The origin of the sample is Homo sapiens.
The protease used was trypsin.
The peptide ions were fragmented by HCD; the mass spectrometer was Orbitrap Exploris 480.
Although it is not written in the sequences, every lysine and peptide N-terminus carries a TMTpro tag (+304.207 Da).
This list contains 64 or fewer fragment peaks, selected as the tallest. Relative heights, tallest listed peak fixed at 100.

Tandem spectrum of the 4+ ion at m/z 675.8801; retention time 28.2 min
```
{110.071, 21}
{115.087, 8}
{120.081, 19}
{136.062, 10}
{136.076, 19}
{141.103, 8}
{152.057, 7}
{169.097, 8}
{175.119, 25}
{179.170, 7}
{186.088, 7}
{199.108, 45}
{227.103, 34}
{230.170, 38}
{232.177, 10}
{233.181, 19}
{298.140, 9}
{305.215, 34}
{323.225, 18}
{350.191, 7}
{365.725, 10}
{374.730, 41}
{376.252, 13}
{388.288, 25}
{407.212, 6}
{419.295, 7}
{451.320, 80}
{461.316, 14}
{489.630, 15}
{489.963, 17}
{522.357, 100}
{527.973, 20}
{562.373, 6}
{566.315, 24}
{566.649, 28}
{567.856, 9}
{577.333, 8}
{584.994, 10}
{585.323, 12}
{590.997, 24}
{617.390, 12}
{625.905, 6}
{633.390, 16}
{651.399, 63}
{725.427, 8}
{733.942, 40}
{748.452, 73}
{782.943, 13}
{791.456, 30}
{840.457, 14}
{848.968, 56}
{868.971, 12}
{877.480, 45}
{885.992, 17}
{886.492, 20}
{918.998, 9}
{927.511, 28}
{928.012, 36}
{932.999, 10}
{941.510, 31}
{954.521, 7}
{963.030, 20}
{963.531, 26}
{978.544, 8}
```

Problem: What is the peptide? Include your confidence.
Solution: RPLRPQVVTDDDGQAPEAK
Probability: 99%

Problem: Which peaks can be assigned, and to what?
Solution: 141.103 -> int(AP-CO), 169.097 -> int(AP), 186.088 -> int(GQ), 199.108 -> int(PE-CO), 227.103 -> int(PE), 298.140 -> int(APE), 305.215 -> whole tag, 365.725 -> y4-H2O 2+, 374.730 -> y4 2+, 451.320 -> y1, 461.316 -> b1, 489.630 -> b10 3+, 489.963 -> b10 3+ 13C, 522.357 -> y2, 527.973 -> b11 3+, 566.315 -> b12 3+, 566.649 -> b12 3+ 13C, 567.856 -> b7-NH3 2+, 585.323 -> b13 3+, 617.390 -> b8-NH3 2+, 625.905 -> b8 2+, 633.390 -> y3-H2O, 651.399 -> y3, 725.427 -> b10-NH3 2+, 733.942 -> b10 2+, 748.452 -> y4, 782.943 -> b11-NH3 2+, 791.456 -> b11 2+, 840.457 -> b12-NH3 2+, 848.968 -> b12 2+, 868.971 -> b13-NH3 2+, 877.480 -> b13 2+, 932.999 -> b14-NH3 2+, 941.510 -> b14 2+

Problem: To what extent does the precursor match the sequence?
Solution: The theoretical value, m/z 675.8786, yields a relative error of +2.3 ppm.

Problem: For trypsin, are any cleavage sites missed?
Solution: None.

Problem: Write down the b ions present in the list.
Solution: b1, b8, b10, b11, b12, b13 and b14.

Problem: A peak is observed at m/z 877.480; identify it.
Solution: You are looking at b13 2+ at m/z 877.480, which corresponds to the first 13 residues (RPLRPQVVTDDDG), charge 2+.